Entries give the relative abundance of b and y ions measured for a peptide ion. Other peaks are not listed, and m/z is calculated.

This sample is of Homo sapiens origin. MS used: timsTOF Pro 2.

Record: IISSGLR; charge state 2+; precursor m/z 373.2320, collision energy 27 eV
227.175   22.56 [b2] | 288.203   24.26 [y2] | 314.207   24.68 [b3] | 458.261   18.30 [b5] |
519.289   100.00 [y5] | 632.373   63.43 [y6]

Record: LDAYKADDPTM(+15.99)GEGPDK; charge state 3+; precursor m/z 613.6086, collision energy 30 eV
300.155   42.68 [b3] | 375.160   48.66 [y7++] | 416.214   63.33 [y4] | 495.232   43.33 [b9++] |
602.278   50.68 [y6] | 619.274   46.66 [b11++] | 647.785   51.32 [b12++] | 688.804   56.01 [y13++] |
749.313   38.67 [y7] | 770.335   100.00 [y14++] | 777.378   12.00 [b7] | 805.854   48.00 [y15++] |
850.361   52.69 [y8] | 863.367   82.67 [y16++] | 892.405   64.65 [b8] | 947.414   41.99 [y9] |
1062.441   22.67 [y10] | 1090.505   47.34 [b10]

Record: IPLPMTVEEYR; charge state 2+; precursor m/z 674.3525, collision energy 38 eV
211.144   46.66 [b2] | 324.228   50.93 [b3] | 338.182   93.31 [y2] | 467.225   56.35 [y3] |
552.321   30.91 [b5] | 596.267   13.33 [y4] | 695.336   39.40 [y5] | 752.438   22.42 [b7] |
796.384   67.87 [y6] | 881.480   24.24 [b8] | 927.424   53.32 [y7] | 1010.523   13.33 [b9] |
1024.477   100.00 [y8] | 1137.561   89.70 [y9] | 1234.614   38.79 [y10]